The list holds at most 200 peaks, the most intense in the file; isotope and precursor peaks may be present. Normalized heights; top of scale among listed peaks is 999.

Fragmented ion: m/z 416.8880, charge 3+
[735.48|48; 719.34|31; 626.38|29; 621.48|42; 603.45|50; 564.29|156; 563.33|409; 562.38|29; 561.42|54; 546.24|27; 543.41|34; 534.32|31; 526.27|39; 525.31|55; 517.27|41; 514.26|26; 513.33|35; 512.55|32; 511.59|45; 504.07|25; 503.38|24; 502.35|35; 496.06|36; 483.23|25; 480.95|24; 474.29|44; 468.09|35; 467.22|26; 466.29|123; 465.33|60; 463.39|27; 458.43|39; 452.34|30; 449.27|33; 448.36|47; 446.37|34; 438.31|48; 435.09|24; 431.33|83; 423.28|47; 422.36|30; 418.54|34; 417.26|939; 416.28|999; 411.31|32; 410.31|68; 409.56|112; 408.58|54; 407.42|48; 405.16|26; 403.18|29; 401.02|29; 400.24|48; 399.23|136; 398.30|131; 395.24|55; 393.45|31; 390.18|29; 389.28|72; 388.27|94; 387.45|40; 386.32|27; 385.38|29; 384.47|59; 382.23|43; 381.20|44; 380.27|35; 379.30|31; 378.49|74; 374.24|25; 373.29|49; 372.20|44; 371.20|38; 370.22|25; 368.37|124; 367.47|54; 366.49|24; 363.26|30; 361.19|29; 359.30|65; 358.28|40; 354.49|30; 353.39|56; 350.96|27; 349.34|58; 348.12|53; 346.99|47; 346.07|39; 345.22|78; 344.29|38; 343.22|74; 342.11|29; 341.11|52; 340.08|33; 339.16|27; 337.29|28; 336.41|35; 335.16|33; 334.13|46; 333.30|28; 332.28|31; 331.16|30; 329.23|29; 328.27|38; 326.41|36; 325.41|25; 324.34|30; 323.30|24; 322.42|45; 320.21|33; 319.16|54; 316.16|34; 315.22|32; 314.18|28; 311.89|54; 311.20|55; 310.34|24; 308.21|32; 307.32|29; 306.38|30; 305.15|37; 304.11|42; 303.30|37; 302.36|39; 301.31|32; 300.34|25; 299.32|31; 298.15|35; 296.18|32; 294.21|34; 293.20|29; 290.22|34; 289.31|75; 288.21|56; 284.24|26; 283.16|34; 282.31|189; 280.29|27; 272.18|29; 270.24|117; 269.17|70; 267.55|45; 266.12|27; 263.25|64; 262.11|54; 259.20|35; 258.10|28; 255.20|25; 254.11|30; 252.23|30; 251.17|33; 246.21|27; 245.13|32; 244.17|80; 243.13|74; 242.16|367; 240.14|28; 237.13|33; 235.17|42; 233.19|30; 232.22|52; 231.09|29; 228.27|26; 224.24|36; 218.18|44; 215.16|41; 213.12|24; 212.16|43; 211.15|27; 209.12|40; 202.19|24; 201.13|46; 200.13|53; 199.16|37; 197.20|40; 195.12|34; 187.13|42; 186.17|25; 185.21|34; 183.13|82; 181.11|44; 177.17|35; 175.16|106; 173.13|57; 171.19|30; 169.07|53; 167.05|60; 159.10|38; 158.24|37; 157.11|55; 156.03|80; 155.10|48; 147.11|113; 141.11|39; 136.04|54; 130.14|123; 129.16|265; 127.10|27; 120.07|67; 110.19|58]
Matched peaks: {"147.11": "y1 +K", "218.18": "y2 +A", "289.31": "y3 +A", "388.27": "y4 +V", "525.31": "y5 +H", "735.48": "y7 +PL", "129.16": "y1-18", "626.38": "b6-98", "368.37": "y7^2 or b10^3", "120.07": "imm(F)"}
Best hit: KGFT[Phospho]PLHVAAK
Certainty: secure, 99%
Formula: C55H90N15O16P | Share of listed intensity explained: 8% | Measured neutral mass: 1247.642 Da | Order not fixed by the main ion series: K1-T4, P5-L6

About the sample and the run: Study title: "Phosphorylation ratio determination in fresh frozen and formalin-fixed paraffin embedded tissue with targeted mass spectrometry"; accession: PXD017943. Organism: Homo sapiens. The sample: material: fresh frozen brain tissue; clinical group: normal brain. Data acquired on Orbitrap Fusion Lumos. Expect fragment mass errors of up to 0.5 m/z.